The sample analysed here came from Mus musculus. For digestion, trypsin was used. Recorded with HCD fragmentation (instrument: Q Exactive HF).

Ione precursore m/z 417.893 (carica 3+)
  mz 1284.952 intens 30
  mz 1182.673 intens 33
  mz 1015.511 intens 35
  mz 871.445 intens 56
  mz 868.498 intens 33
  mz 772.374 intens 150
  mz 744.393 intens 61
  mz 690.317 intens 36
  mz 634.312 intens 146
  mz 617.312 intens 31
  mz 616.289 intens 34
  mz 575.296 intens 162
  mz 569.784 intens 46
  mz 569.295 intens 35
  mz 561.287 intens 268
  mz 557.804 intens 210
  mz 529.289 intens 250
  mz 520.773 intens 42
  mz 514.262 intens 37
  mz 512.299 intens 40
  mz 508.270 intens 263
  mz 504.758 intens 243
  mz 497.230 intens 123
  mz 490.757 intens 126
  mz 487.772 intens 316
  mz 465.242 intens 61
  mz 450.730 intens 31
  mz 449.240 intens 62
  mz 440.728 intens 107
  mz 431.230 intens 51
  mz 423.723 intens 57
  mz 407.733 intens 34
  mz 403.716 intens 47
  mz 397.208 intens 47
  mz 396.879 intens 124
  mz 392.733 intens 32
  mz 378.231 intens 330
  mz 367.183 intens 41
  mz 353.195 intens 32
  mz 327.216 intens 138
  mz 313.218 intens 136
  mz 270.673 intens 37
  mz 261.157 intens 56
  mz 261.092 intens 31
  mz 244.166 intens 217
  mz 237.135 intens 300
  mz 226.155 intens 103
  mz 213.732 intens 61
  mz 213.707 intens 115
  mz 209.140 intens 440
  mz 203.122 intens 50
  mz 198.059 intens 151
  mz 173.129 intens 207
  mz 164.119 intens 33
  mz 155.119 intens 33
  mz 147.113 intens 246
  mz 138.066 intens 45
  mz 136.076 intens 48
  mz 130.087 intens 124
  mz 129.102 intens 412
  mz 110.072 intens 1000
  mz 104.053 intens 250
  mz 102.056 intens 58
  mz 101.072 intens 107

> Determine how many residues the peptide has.
Its length is 10 residues.

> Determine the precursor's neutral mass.
The m/z less the proton mass (1.00728), all multiplied by 3, is 1250.657 Da.

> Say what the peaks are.
m/z 101.072: imm Q
m/z 102.056: imm E
m/z 104.053: imm M
m/z 110.072: imm H
m/z 129.102: y1-18
m/z 130.087: y1-17
m/z 147.113: y1
m/z 209.140: a2
m/z 226.155: y2-18
m/z 237.135: b2
m/z 244.166: y2
m/z 261.092: int(ME)
m/z 378.231: y6^2
m/z 440.728: b7^2
m/z 504.758: b8^2
m/z 508.270: y8^2
m/z 557.804: y9^2

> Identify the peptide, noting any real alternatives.
HVMEVRQQPK (confident, 99%)

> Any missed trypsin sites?
Missed cleavages: 1; C-terminal to R6.

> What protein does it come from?
Serine/threonine-protein kinase TAO1 (Taok1, Q5F2E8), residues 704 to 713.